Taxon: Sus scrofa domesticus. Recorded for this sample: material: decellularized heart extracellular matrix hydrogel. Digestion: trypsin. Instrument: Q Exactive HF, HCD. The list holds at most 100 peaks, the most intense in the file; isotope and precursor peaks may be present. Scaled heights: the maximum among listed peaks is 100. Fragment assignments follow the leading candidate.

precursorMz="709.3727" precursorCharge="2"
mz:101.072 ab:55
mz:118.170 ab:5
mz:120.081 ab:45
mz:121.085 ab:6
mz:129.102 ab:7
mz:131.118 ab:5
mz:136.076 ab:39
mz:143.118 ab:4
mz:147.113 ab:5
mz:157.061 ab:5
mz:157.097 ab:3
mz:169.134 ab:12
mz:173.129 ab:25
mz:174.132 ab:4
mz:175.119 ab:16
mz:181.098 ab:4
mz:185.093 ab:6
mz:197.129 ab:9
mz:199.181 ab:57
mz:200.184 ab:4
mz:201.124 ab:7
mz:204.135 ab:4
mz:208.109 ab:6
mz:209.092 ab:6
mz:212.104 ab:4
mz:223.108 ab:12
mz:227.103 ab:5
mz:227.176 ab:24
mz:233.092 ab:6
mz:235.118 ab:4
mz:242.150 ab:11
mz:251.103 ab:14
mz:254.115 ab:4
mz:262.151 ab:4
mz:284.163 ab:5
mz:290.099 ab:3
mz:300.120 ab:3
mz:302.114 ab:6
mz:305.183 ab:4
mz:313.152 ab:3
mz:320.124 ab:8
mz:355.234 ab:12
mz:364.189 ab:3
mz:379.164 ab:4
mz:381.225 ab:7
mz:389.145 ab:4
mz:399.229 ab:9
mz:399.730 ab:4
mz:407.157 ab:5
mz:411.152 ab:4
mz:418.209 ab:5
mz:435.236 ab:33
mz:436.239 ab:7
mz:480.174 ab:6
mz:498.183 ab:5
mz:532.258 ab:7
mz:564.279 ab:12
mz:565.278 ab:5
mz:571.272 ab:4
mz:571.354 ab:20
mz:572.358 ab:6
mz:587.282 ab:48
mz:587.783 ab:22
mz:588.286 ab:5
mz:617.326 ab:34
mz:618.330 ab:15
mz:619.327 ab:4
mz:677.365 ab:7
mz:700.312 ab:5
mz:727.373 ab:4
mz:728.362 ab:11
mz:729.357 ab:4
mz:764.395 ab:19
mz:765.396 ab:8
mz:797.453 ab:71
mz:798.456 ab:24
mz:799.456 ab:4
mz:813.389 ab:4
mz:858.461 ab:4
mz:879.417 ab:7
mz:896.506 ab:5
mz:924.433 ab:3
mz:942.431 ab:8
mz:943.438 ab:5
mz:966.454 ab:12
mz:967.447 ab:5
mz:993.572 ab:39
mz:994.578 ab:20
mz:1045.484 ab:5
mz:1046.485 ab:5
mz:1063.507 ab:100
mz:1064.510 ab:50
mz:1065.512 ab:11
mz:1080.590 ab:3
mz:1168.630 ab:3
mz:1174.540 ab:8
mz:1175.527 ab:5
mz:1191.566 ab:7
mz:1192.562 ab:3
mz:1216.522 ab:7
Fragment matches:
| m/z | ion |
|---|---|
| 136.08 | immonium Y |
| 175.12 | y1 |
| 223.11 | a2 |
| 233.09 | b2-H2O |
| 251.10 | b2 |
| 262.15 | y2 |
| 284.16 | SPV internal |
| 320.12 | b3-H2O |
| 399.23 | y7 2+ |
| 399.73 | y7 2+ M+1 |
| 407.16 | b4-H2O |
| 571.35 | y5 |
| 572.36 | y5 M+1 |
| 797.45 | y7 |
| 798.46 | y7 M+1 |
| 799.46 | y7 M+2 |
| 896.51 | y8 |
| 993.57 | y9 |
| 994.58 | y9 M+1 |
| 1080.59 | y10 |
Best match: YSSSPVPEPLVSR
Conf.: 0.99
Competing matches: none in contention
Modifications: none; Mass error: +4.2 ppm; Backbone bonds with an ion: 8 of 12; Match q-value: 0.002; Neutral mass: 1416.731 Da